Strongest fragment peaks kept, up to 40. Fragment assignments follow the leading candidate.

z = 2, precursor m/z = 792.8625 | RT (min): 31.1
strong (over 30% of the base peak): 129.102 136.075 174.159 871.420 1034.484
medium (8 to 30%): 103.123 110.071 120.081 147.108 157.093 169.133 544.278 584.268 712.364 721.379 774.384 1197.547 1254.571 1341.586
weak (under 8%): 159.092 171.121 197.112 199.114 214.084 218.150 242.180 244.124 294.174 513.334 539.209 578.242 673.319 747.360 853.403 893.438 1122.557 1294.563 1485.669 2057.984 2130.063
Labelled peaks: a2 129.10, y7 871.42, y8 1034.48, Y immonium 136.08, F immonium 120.08, y10 1254.57, y9 1197.55, y4 544.28, y5 673.32, y13 1485.67, y7-H2O 853.40, internal PTESY 578.24
Top hit: VGSSGYYPTESYFK
Conf.: very strong
Calculated monoisotopic mass: 1583.7144 Da | Cleavages seen: 7 of 13 | Observed mass: 1583.710 Da | Stretches of unproven order: G2-S4, P8-T9, S11-K14

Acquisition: Proteins were proteolysed with trypsin.